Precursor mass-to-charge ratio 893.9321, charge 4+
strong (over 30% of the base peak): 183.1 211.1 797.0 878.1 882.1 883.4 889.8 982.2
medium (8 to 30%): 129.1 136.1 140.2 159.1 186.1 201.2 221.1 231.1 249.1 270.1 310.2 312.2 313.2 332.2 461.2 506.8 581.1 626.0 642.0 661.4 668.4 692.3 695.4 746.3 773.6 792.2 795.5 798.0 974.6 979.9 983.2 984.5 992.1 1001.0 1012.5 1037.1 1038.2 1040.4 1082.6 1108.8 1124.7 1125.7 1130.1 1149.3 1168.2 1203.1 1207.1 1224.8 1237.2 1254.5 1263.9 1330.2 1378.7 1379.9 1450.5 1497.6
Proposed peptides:
- NAALERVEELEENISHLSEKLQDTENEAM(ox)SK	firm, 99%
Mods: oxidation on M29; Elemental formula: C147H242N42O59S; Monoisotopic mass: 3571.6948 Da; Precursor error: +1.3 ppm; Intensity explained: 36%; Species: Mus musculus; Precursor neutral mass: 3571.699 Da
Fragment matches:
p-H2O++++: 889.8
y17++: 982.2
b8: 883.4
b12++: 692.3
y29+++: 1130.1
b19++: 1082.6
y9: 1040.4
b17++: 974.6
a9: 984.5
b9: 1012.5
y1-H2O or b3++: 129.1
y6: 695.4
b9++: 506.8
b10: 1125.7
b11: 1254.5
y21++: 1224.8
b21++: 1203.1
y5: 581.1
b2: 186.1
b13: 1497.6

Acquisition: Sampled organism(s): Mus musculus. Recorded for this sample: strain: Swiss; material: brain synaptic membrane fraction; time: postnatal day 15; extract: co-immunoprecipitation, on-bead tryptic digest. Digestion: trypsin. Precursors were fragmented using HCD; instrument: Orbitrap Fusion. Expect fragment mass errors of up to 0.5 m/z.